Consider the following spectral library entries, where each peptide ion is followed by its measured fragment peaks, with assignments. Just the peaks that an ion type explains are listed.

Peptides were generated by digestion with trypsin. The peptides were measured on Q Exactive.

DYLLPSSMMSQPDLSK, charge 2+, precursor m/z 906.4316
129.102 4 y1-H2O
136.076 5 imm Y
147.113 2 y1
157.097 3 int PS-CO
185.092 4 int PS
201.124 3 int LS
213.087 5 int PD
216.097 2 int SQ
234.145 6 y2
251.103 55 a2
254.114 5 int PSS-H2O
272.124 4 int PSS
279.098 100 b2
326.171 4 int PDL
347.229 6 y3
364.189 3 a3
392.182 33 b3
403.164 5 int PSSM
413.203 3 int PDLS
462.258 2 y4
534.205 3 int PSSMM
541.301 3 y5-H2O
559.309 34 y5
654.300 2 y12²⁺
669.361 2 y6-H2O
670.342 5 y6-NH3
774.400 8 y7
1036.477 2 y9
1123.510 3 y10
1210.547 3 y11
1307.600 14 y12
Match probability: 99%